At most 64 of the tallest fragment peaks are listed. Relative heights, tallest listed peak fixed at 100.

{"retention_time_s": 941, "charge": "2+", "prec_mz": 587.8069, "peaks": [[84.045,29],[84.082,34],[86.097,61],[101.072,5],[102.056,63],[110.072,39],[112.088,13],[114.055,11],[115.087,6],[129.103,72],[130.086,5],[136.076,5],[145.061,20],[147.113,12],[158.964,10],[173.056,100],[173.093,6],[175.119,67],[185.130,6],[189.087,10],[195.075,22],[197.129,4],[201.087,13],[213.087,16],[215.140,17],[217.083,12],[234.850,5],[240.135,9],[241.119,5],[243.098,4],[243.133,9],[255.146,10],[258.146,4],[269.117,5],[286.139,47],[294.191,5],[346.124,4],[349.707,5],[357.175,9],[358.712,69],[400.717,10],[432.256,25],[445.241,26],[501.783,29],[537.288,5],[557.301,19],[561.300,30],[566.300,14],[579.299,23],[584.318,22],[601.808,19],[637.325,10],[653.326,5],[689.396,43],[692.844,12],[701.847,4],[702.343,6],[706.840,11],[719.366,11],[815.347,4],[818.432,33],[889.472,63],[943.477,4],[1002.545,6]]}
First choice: [+43.0058]-EIAEKEKER
Certainty: almost certain, 99%
Not ruled out: none close
Modifications: carbamylation on the N-terminus
Formula: C48H83N15O19
Calculated monoisotopic mass: 1173.5990 Da
Mass error: +0.2 ppm
Explained intensity: 59%
Backbone bonds with an ion: 7 of 8
Protein: Radixin (RDX, P35241)
Location: 331-339
Precursor neutral mass: 1173.599 Da
Stretches of unproven order: K7-E8
Fragment ions: 173.06: b1, 175.12: y1, 889.47: y7, 102.06: E immonium, 86.10: L/I immonium, 286.14: b2, 689.40: y5, 84.08: K-NH3 immonium, 818.43: y6, 561.30: y4, 84.05: E-H2O immonium, 501.78: y8++, 445.24: y7++, 432.26: y3, 579.30: precursor-NH3++, 145.06: a1, 112.09: R-NH3 immonium, 201.09: int. AE, 400.72: y6-H2O++, 357.18: b3, 185.13: int. IA, 173.09: int. AE-CO, 1002.55: y8, 258.15: a2

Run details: The sample material stems from Homo sapiens. Sample conditions: material: lung tissue; clinical group: adjacent non-tumor lung; method: label-free LC-MS/MS, Q Exactive, basic reversed-phase fractionation; fraction: bRPLC fraction 05. enzyme=trypsin. Fragmentation was done with HCD.